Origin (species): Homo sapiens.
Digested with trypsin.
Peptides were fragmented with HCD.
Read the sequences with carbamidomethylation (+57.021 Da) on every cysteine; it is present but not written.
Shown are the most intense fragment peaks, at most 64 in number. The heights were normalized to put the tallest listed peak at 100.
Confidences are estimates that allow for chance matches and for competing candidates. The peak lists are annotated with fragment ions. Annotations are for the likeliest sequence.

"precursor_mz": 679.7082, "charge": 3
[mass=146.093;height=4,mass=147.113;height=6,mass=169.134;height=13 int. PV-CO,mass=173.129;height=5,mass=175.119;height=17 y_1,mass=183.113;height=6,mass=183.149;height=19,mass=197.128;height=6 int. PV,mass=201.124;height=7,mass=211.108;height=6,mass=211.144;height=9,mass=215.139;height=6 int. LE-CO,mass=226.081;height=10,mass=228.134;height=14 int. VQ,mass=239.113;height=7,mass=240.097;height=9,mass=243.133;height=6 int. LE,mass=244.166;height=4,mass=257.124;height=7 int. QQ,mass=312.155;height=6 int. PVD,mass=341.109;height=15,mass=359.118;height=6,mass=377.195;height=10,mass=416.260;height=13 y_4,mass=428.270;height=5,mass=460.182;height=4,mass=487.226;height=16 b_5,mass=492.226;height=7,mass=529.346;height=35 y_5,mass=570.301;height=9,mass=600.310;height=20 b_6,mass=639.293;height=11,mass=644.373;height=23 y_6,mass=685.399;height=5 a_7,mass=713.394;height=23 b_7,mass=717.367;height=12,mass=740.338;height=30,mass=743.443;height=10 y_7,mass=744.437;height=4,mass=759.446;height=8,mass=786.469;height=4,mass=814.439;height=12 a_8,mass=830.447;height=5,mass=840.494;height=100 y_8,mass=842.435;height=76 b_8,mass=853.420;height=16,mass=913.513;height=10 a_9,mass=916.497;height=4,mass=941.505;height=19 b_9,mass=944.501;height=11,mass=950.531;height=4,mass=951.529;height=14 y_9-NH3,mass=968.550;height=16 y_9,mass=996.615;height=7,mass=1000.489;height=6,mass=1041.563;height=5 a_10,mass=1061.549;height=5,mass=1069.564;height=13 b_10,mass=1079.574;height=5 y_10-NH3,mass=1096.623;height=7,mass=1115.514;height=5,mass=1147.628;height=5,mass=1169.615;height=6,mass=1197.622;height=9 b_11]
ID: GRTGDLLEVQQPVDLGALR (confidence 0.99)
Modified residues: none
Elemental formula: C87H149N27O29
Calculated monoisotopic mass: 2036.1015 Da
Precursor mass error: +0.6 ppm
Bonds covered: 12 of 18
Protein match: 5-oxoprolinase (OPLAH, O14841)
Position in protein: 155-173
Observed mass: 2036.103 Da